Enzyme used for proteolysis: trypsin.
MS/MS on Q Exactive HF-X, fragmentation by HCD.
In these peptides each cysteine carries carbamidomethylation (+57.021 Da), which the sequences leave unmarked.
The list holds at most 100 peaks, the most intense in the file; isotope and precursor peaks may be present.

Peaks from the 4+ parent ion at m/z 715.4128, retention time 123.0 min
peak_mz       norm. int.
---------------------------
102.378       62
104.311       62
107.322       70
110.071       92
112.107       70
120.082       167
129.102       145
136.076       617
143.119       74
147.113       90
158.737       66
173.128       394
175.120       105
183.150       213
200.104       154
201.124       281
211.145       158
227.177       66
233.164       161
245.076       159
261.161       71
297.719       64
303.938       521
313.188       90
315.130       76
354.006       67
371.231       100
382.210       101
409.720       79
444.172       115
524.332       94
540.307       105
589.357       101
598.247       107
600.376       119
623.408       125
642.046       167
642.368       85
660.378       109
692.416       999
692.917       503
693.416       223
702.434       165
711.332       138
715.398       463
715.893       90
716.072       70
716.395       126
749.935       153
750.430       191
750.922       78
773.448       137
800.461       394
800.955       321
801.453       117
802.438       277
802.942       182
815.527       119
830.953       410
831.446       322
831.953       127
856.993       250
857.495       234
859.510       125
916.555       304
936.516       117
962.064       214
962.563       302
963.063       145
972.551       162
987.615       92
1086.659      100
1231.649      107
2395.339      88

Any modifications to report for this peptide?
None.

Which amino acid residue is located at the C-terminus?
Residue: arginine (R).

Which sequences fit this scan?
1. FLSLQALYPLLTDPSLNLHVVHLVR, 99%

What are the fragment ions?
692.416 y12++, 136.076 immonium Y, 692.917 y12++ isotope, 800.461 y14++, 173.128 internal LS-CO, 962.563 y17++ isotope, 201.124 internal LS, 856.993 y15++, 857.495 y15++ isotope, 693.416 y12++ 2nd isotope, 962.064 y17++, 183.150 internal PL-CO, 120.082 immonium F, 233.164 a2, 211.145 internal PL, 200.104 internal QA, 749.935 y13++, 963.063 y17++ 2nd isotope, 773.448 b7, 623.408 y5, 859.510 y7, 600.376 y10++, 936.516 b8, 660.378 b6, 540.307 internal PLLTD, 175.120 y1, 1086.659 y9, 524.332 y4, 110.071 immonium H, 313.188 internal LQA, 642.368 b6-H2O, 261.161 b2, 227.177 internal LL

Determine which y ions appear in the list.
y1, y4, y5, y7, y9, y10, y12, y13, y14, y15 and y17.

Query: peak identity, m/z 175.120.
m/z 175.120 is labelled y1, which refers to the last residue (R), charge 1+.

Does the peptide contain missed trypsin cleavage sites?
Zero missed sites.